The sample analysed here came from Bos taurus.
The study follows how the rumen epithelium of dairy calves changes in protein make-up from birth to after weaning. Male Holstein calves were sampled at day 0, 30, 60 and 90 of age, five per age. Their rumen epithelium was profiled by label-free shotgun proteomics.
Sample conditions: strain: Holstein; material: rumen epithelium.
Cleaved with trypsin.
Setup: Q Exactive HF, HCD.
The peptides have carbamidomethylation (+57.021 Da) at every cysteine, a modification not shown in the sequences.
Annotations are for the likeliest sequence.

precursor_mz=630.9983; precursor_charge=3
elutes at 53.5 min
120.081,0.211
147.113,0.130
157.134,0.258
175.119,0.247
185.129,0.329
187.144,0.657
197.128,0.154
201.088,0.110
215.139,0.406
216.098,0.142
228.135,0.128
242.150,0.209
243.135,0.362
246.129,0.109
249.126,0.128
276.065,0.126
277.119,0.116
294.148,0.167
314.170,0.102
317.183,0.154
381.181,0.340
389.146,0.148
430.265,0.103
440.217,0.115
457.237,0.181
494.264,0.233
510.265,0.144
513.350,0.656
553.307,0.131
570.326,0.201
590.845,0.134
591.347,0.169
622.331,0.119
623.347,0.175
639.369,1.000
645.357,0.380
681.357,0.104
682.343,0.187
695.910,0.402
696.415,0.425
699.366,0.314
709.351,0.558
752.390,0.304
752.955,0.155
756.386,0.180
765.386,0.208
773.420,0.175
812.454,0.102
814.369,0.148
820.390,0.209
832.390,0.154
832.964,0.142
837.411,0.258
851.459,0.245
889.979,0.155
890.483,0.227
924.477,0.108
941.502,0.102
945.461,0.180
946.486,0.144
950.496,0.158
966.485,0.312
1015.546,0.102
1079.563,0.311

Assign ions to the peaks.
147.11 → y1+
187.14 → a2+
197.13 → b2-H2O+
215.14 → b2+
277.12 → y2-NH3+
294.15 → y2+
317.18 → y3-CH4SO+
381.18 → y3+
430.27 → y4-CH4SO+
440.22 → b4-NH3+
457.24 → b4+
494.26 → y4+
553.31 → b5-NH3+
570.33 → b5+
622.33 → y5+
645.36 → y6-CH4SO+
681.36 → b6-H2O+
682.34 → b6-NH3+
699.37 → b6+
709.35 → y6+
812.45 → b7+
820.39 → y7-NH3+
837.41 → y7+
924.48 → b8-NH3+
941.50 → b8+
950.50 → y8+
1015.55 → y9-CH4SO+

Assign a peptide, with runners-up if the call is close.
- TLQNLEIELQSQLSM(ox)K 99%

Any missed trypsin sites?
Missed cleavages: none.